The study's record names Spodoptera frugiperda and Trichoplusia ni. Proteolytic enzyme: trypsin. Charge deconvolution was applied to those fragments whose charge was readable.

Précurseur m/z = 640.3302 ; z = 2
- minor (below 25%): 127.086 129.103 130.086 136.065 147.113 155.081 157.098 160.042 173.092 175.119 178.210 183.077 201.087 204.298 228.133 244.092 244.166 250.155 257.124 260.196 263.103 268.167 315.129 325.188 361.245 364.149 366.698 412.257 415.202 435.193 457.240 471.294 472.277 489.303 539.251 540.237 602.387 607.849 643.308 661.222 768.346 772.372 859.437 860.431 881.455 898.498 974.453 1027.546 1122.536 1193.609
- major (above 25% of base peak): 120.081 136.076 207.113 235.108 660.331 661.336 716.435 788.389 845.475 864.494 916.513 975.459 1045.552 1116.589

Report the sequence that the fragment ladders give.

The precursor appears at m/z 640.3302 with charge 2+; its neutral mass is 1278.646 Da.

y series, read from the C-terminus, starting from water plus a proton (19.018):
y1 147.113: +128.095 = K
y2 260.196: +113.083 = L/I
y3 361.245: +101.049 = T
y4 489.303: +128.058 = Q
y5 602.387: +113.084 = L/I
y6 716.435: +114.048 = N
y7 845.475: +129.040 = E
y8 916.513: +71.038 = A
y9 1045.552: +129.039 = E
y10 1116.589: +71.037 = A
The gap from the last y ion to the whole peptide (MH+) is 163.06, which corresponds to Y

b ions in order from the N-terminus, measured from a proton (1.007):
b2 235.108: +234.101 = a mass that would fit A + Y, or F + S, or H + P
b3 364.149: +129.041 = E

YAEAENIQTIK matches; calculated mass 1278.646 Da. These steps cannot tell L from I.

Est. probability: 99%
Fragment assignments: 136.076 (immonium Y), 207.113 (a2), 1045.552 (y9), 916.513 (y8), 235.108 (b2), 1116.589 (y10), 845.475 (y7), 716.435 (y6), 489.303 (y4), 129.103 (y1-H2O), 364.149 (b3), 361.245 (y3), 201.087 (AE internal), 1027.546 (y9-H2O), 147.113 (y1), 602.387 (y5), 173.092 (AE-CO internal), 472.277 (y4-NH3), 471.294 (y4-H2O), 315.129 (AEN internal), 260.196 (y2), 457.240 (NIQT internal), 130.086 (y1-NH3), 244.092 (EN internal), 898.498 (y8-H2O), 183.077 (AE-H2O internal), 228.133 (NI internal)